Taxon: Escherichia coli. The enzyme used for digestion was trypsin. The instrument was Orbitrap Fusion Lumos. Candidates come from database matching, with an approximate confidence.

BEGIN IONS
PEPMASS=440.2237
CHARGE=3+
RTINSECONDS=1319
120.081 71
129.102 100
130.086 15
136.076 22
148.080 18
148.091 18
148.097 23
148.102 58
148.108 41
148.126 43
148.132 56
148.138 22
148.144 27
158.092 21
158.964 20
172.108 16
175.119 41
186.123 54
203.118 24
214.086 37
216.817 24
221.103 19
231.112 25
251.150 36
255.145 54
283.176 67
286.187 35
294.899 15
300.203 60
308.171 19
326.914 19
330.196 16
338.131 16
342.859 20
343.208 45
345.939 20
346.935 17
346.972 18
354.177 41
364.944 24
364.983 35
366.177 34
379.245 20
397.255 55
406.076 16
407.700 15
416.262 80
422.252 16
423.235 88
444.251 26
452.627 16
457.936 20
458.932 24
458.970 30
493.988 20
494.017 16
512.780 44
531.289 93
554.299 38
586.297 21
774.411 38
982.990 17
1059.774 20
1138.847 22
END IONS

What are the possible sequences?
FM[Oxidation]HLDKDGAIR (99%)

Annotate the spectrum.
531.289 [y5], 416.262 [y4], 120.081 [Imm-F], 512.780 [y9++], 175.119 [y1], 774.411 [y7], 554.299 [y10-CH4SO++], 366.177 [int. HLD], 444.251 [y8++], 231.112 [b2-CH4SO], 586.297 [y10++], 158.092 [y1-NH3], 330.196 [y6++]